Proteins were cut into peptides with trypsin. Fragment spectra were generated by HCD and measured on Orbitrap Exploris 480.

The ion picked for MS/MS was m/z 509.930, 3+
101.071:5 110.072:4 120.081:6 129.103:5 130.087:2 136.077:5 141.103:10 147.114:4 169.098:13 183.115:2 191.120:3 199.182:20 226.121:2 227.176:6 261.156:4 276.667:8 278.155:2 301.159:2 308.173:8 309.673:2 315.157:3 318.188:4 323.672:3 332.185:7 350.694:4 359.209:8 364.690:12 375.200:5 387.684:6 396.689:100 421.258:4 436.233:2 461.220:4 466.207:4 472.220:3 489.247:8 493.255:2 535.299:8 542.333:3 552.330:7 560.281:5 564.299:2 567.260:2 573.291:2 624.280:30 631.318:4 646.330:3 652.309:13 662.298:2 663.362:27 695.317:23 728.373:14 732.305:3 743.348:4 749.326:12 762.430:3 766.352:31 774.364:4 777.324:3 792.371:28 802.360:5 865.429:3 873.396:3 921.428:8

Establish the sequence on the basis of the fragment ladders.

Taking the precursor at m/z 509.930 with its charge of 3+, we get a neutral mass of 1526.768 Da.

y ions read from the C-terminal end; the starting point is water plus a proton (19.018):
y1 147.114: +128.096 = K
y(n) 261.156: +114.042 = maybe N, or G + G
y(n) 375.200: +114.044 = N
y(n) 489.247: +114.047 = N
y(n) 652.309: +163.062 = Y
y(n) 766.352: +114.043 = N
y(n) 865.429: +99.077 = V
Interval from the last y ion to the full peptide (MH+): 662.35 = a gap, not read here

The b ions, taken from the N-terminus, build up from a proton (1.007):
b(n) 308.173: +307.166 = a gap, not read here
b(n) 421.258: +113.085 = L/I
b(n) 535.299: +114.041 = N
b(n) 663.362: +128.063 = Q
b(n) 762.430: +99.068 = V

Partial sequence: (307.166 Da)LNQVNYNN(114.042 Da)K. Read L as L or I.

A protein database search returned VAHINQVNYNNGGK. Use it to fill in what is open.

VAH weighs 307.164, for the gap of 307.166.
GG weighs 114.043, for the gap of 114.042.
Whole peptide: calculated 1526.759 Da, measured 1526.768.

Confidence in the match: very strong, 99%
Matched peaks:
* 147.114 = y1 +K
* 261.156 = y3 +GG
* 375.200 = y4 +N
* 489.247 = y5 +N
* 652.309 = y6 +Y
* 766.352 = y7 +N
* 865.429 = y8 +V
* 308.173 = b3 +VAH
* 421.258 = b4 +I
* 535.299 = b5 +N
* 663.362 = b6 +Q
* 332.185 = b6 2+
* 762.430 = b7 +V
* 129.103 = y1-H2O
* 130.087 = y1-NH3
* 472.220 = y5-NH3
* 749.326 = y7-NH3
* 646.330 = b6-NH3
* 323.672 = b6-NH3 2+
* 436.233 = internal-AHIN
* 493.255 = internal-HINQ
* 101.071 = imm Q
* 110.072 = imm H
* 136.077 = imm Y
Probably co-isolated: LIPAGTGM[Oxidation]SR [z=2] - b2 227.176, y4 466.207, y5 567.260, y6 624.280, y7 695.317, y8 792.371